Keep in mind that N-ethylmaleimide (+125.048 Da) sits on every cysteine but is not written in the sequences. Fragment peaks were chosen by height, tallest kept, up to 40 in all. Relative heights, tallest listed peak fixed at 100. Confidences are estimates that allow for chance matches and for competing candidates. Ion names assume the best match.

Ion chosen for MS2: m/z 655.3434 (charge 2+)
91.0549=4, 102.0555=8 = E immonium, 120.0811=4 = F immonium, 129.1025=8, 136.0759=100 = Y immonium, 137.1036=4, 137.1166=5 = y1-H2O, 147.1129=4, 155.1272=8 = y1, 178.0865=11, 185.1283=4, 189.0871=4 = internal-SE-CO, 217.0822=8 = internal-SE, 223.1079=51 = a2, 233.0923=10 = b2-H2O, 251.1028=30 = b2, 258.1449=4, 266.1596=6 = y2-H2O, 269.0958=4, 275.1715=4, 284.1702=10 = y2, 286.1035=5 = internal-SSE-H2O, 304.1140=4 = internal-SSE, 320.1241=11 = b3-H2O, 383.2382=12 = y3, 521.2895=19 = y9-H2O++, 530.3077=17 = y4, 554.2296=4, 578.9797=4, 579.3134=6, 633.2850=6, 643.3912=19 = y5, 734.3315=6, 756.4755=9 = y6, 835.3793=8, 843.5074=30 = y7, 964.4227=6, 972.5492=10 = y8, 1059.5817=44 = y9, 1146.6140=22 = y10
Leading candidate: YSSESILFVEK[+8.0142]
Confidence: 0.99
Modifications: a heavy SILAC label on K11; Formula: C54[13C]6H92N10[15N]2O20; Error: +2.3 ppm; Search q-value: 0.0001; Measured neutral mass: 1308.672 Da; Residues the ladder does not order: none

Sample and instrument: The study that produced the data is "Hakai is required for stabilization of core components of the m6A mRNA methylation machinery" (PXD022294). Taxonomy: Drosophila melanogaster. Recorded for this sample: strain: S2R+; material: cells; silac mix: Hakai knockdown (heavy) vs lacZ control knockdown (light), forward. The digest was prepared with trypsin. The peptide ions were fragmented by HCD; the mass spectrometer was Q Exactive Plus.